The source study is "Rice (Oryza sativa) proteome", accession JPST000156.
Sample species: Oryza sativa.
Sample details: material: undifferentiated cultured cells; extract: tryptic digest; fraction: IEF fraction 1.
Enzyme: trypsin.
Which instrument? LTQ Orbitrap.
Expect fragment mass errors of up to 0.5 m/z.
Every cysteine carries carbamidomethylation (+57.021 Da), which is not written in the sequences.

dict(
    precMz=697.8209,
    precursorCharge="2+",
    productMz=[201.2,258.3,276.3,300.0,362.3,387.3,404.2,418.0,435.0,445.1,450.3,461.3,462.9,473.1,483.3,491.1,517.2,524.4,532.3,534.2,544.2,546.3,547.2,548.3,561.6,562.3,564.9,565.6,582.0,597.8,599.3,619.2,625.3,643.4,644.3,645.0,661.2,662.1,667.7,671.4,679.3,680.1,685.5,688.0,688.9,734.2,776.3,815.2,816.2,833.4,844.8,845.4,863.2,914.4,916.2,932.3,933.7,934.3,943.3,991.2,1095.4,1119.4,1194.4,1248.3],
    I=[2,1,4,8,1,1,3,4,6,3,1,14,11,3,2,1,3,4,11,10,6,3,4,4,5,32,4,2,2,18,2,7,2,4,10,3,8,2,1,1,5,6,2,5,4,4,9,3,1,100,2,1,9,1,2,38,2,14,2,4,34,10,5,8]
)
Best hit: AEVYVGDEAGQEK (0.99)
Mods: none; Monoisotopic mass: 1393.6361 Da; Mass error: -6.4 ppm; Matched intensity: 81%; Cleavages seen: 11 of 12; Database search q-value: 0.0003; Taxon: Oryza sativa
Marked peaks:
833.4	y8+
932.3	y9+
1095.4	y10+
562.3	b5+
597.8	y11++
461.3	y4+
934.3	b9+
462.9	b4+
532.3	y5+
534.2	a5+
1119.4	b11+
644.3	y6-NH3+
776.3	y7+
863.2	b8+
1248.3	b12+
300.0	b3+
661.2	y6+
619.2	b6+
435.0	a4+
544.2	b5-H2O+
1194.4	y11+
643.4	y6-H2O+
734.2	b7+
991.2	b10+
276.3	y2+
445.1	b4-H2O+
815.2	y8-H2O+
404.2	y3+
662.1	y6+ isotope